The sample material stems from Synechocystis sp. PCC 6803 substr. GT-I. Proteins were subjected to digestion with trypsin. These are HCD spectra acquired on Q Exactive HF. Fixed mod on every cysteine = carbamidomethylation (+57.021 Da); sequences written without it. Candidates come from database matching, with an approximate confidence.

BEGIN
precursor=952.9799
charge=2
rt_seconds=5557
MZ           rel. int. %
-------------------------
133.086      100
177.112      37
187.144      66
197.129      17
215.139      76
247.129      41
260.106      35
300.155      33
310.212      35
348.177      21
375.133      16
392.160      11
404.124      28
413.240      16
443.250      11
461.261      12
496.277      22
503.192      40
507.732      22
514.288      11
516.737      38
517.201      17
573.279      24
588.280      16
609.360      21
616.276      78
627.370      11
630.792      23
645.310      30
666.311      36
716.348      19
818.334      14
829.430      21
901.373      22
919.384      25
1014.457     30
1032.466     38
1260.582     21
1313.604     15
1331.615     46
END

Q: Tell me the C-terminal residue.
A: D (aspartate).

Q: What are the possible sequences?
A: VCDQISDTILDALLTLD (0.99)

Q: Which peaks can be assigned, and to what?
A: {"247.129": "y2", "348.177": "y3", "461.261": "y4", "260.106": "b2", "375.133": "b3", "503.192": "b4", "616.276": "b5", "818.334": "b7", "919.384": "b8", "1032.466": "b9", "1260.582": "b11", "1331.615": "b12", "443.250": "y4-H2O", "627.370": "y6-H2O", "901.373": "b8-H2O", "1014.457": "b9-H2O", "1313.604": "b12-H2O", "588.280": "a5", "300.155": "int. LDA", "404.124": "int. CDQ", "413.240": "int. ILDA"}

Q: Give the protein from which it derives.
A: S-adenosylmethionine synthase (metK, P72871), residues 26 to 42.